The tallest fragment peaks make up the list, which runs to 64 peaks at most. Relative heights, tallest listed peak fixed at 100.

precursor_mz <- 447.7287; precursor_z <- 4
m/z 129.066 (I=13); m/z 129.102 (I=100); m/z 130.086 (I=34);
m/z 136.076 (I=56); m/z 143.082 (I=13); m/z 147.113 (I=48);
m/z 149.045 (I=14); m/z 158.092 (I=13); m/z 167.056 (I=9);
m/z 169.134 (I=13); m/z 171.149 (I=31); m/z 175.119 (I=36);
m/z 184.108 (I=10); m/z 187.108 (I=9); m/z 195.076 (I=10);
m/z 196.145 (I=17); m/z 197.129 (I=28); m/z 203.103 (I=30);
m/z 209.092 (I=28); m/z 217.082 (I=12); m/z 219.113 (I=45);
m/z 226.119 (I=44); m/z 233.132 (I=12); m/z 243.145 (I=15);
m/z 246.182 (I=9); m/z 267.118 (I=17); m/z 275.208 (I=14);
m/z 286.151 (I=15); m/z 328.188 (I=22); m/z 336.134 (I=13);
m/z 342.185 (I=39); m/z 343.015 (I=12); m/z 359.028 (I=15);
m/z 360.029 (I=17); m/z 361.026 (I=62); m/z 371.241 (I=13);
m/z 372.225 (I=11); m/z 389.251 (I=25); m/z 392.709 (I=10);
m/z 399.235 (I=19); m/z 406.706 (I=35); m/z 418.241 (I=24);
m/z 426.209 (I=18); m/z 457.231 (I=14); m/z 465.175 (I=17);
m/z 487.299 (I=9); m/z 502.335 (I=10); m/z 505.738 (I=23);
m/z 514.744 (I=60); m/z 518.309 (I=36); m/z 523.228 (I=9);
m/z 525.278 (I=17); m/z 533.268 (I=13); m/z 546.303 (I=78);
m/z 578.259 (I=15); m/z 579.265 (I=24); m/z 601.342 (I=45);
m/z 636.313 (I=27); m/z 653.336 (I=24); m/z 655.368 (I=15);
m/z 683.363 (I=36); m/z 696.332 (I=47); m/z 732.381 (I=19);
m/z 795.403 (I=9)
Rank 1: RELFHETDEEINKK
Est. probability: 99%
Not ruled out: none close
Formula: C77H122N22O27 | Calculated mass: 1786.8850 Da | Mass error: +0.4 ppm | Intensity explained: 41% | Bonds covered: 12 of 13 | Precursor neutral mass: 1786.886 Da
Fragment ions: {"147.113": "y1+", "275.208": "y2+", "389.251": "y3+", "502.335": "y4+", "286.151": "b2+", "399.235": "b3+", "546.303": "b4+", "683.363": "b5+", "342.185": "b5++", "406.706": "b6++", "457.231": "b7++", "514.744": "b8++", "579.265": "b9++", "129.102": "y1-H2O+", "130.086": "y1-NH3+", "372.225": "y3-NH3+", "505.738": "b8-H2O++", "371.241": "a3+", "518.309": "a4+", "655.368": "a5+"}

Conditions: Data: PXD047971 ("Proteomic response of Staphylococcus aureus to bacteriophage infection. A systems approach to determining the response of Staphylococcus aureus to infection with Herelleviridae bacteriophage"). The sample was taken from Staphylococcus aureus. Cells were lysed with lysostaphin and deoxycholate, reduced with TCEP, alkylated with chloroacetamide, precipitated with chloroform-methanol, digested with trypsin and desalted on C18. Analysis was by nanoLC reversed-phase C18 on a Q Exactive HF-X with nano-ESI. Sample conditions: strain: SA191REV (sequence type 239); material: cells; medium: LB. Enzyme used for proteolysis: trypsin.